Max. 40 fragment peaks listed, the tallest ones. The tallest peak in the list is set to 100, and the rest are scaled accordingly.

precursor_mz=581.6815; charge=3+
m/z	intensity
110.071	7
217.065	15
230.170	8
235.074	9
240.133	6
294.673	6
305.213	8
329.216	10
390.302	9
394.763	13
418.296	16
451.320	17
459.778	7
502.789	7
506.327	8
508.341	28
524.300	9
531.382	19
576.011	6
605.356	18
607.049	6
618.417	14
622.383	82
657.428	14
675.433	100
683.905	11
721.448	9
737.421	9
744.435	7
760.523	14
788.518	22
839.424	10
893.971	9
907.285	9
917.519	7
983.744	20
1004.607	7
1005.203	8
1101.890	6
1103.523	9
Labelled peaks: 451.320 is y1 | 508.341 is y2 | 622.383 is y3 | 721.448 is y4 | 418.296 is b1 | 531.382 is b2 | 618.417 is b3 | 675.433 is b4 | 788.518 is b5 | 605.356 is y3-17 | 1004.607 is y7-64 | 657.428 is b4-18 | 390.302 is a1 | 760.523 is a5 | 576.011 is p-17^3 | 217.065 is internal M[+15.9949]S-18 | 235.074 is internal M[+15.9949]S | 305.213 is intact tag
Likeliest peptide: [+304.2071]-ILSGIM[+15.9949]SVNGK[+304.2071] 99%
Mods: a TMTpro tag on the N-terminus, oxidation on M6 and a TMTpro tag on K11 | Bonds covered: 9 of 10 | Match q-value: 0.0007 | Precursor neutral mass: 1742.023 Da | Specificity: one end was not made by the enzyme | Order taken from the database: M6-S7

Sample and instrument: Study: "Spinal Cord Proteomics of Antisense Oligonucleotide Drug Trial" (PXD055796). The origin of the sample is Homo sapiens. Recorded for this sample: run type: fraction series; material: spinal cord tissue; extract: high-pH reversed-phase peptide fraction; fraction: 49. Digestion: trypsin. Instrument used: Orbitrap Astral. Fragmentation used: HCD.